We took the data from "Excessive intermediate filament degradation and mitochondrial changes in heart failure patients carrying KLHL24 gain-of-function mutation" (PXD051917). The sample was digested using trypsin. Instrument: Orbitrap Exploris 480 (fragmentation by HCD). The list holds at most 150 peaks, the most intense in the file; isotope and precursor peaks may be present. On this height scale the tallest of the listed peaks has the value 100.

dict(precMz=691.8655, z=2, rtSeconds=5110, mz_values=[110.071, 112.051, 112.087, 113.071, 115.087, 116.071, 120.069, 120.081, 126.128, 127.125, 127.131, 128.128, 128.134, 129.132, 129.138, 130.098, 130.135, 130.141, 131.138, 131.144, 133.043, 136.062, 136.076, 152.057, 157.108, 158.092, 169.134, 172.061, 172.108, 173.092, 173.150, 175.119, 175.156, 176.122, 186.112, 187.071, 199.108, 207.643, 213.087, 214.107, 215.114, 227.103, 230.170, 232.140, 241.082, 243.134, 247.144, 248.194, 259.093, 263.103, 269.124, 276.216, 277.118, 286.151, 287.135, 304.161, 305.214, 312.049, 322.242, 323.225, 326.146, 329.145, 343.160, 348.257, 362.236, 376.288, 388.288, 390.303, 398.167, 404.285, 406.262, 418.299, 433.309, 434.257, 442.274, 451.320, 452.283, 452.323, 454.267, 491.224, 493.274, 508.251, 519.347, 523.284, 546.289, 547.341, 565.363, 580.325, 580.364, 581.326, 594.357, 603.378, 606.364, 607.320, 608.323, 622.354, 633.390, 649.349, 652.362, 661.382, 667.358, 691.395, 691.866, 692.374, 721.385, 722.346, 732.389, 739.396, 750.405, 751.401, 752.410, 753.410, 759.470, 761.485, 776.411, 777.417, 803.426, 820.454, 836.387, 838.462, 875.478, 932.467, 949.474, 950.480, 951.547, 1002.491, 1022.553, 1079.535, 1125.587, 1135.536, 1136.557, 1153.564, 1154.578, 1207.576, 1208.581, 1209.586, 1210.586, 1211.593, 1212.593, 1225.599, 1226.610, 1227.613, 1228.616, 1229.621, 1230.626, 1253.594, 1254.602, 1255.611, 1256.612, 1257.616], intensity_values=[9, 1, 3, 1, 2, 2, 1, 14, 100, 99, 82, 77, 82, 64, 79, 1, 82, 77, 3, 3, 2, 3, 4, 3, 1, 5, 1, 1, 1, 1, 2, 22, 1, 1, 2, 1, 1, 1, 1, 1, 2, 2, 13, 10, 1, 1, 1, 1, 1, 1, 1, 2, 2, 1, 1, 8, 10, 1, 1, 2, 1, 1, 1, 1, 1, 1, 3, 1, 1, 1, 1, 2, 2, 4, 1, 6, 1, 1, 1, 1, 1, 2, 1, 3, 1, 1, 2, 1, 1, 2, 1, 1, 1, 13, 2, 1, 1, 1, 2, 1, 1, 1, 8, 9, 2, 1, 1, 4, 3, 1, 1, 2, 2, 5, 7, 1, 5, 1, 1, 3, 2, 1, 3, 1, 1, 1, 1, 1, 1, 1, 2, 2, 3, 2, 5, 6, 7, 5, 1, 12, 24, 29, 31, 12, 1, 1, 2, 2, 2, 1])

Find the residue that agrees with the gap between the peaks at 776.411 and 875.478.
Spacing 99.067 -> valine (V), residue mass 99.068.

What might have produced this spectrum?
1) (+304.21)-EINDVFEGR - 99%

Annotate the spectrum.
tag reporter 126.128 | tag reporter 127.125 | tag reporter 127.131 | tag reporter 130.135 | tag reporter 128.134 | tag reporter 129.138 | tag reporter 128.128 | tag reporter 130.141 | tag reporter 129.132 | y1 175.119 | immonium F 120.081 | y5 607.320 | y2 232.140 | tag ion 305.214 | parent 2+ M+1 692.374 | y5 2+ 304.161 | parent 2+ 691.866 | b4 776.411 | y1-NH3 158.092 | b1 434.257 | y8 949.474 | tag reporter 131.138 | immonium R-NH3 112.087 | tag reporter 131.144 | b5 875.478 | y5 M+1 608.323 | y2-NH3 215.114 | y4 508.251 | internal-NDV 329.145 | y6 722.346 | b2 547.341 | a1 406.262 | b4 M+1 777.417 | internal-IND 343.160 | b3 661.382 | y7 836.387 | y4-NH3 491.224 | b6 1022.553 | y8 M+1 950.480 | a3 633.390 | y1-H2O 157.108 | y1 M+1 176.122 | a2 519.347

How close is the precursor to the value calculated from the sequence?
m/z (calc) = 691.8654; error = +0.2 ppm.

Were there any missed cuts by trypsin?
Missed sites: 0.

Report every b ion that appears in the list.
b1, b2, b3, b4, b5 and b6.